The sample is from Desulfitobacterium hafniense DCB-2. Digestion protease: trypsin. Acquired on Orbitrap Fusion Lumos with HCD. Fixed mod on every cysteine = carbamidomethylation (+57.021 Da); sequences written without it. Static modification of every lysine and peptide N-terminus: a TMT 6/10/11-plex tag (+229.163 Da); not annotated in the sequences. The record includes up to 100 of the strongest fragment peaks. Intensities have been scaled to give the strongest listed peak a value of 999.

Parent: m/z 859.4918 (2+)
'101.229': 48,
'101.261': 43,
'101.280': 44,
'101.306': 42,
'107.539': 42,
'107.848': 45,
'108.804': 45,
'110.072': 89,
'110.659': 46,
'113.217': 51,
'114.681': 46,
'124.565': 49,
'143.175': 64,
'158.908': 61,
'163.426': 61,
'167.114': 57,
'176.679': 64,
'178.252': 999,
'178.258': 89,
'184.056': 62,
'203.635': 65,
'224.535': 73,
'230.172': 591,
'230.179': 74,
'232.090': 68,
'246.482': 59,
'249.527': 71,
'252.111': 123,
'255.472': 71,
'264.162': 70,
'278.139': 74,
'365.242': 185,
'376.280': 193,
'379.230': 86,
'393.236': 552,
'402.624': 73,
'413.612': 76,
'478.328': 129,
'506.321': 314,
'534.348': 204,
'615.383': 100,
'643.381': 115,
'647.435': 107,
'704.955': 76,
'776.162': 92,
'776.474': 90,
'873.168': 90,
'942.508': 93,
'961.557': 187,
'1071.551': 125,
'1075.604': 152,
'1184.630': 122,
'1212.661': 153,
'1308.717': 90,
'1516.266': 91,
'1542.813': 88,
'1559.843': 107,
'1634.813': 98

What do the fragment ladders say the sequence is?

At charge 2+, a precursor m/z of 859.4918 gives a neutral mass of 1716.969 Da.

Reading from the C-terminal end, the y series starts at water plus a proton (19.018):
y1 376.280: +357.262 = K(+229.16)
y3 534.348: +158.068 = possibly A + S, or G + T (order not shown)
y4 647.435: +113.087 = L/I
y5 776.474: +129.039 = E
y7 961.557: +185.083 = possibly A + N, or G + Q (order not shown)
y8 1075.604: +114.047 = N
y9 1212.661: +137.057 = H
Step from the final y ion to the whole peptide (MH+): 505.32 = possibly L/I + Y, after taking off the terminal +229.16 (order not shown)

From the N-terminus, the b series, with one proton (1.007) as its origin:
b1 393.236: +392.229 = Y with the terminal +229.16
b2 506.321: +113.085 = L/I
b3 643.381: +137.060 = H
b 942.508: +299.127 = an open gap
b 1071.551: +129.043 = E
b 1184.630: +113.079 = L/I
From the end of the b ladder to the whole peptide (MH+, less water): 515.34 = an open gap

Combined: YLHN{185.083}EL{158.068}K. These steps give only the mass of each gap. L is written for L/I.

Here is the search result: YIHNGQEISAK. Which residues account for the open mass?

- GQ: calculated 185.080, observed 185.083
- SA: calculated 158.069, observed 158.068
The whole peptide comes to 1716.956 Da, against 1716.969 measured.

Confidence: secure, 99%
Peak assignments: 110.072: imm(H), 230.172: whole tag, 252.111: internal HN, 365.242: a1, 376.280: y1, 393.236: b1, 478.328: a2, 506.321: b2, 534.348: y3, 615.383: a3, 643.381: b3, 647.435: y4, 776.474: y5, 942.508: b6, 961.557: y7, 1071.551: b7, 1075.604: y8, 1184.630: b8, 1212.661: y9, 1308.717: y10-NH3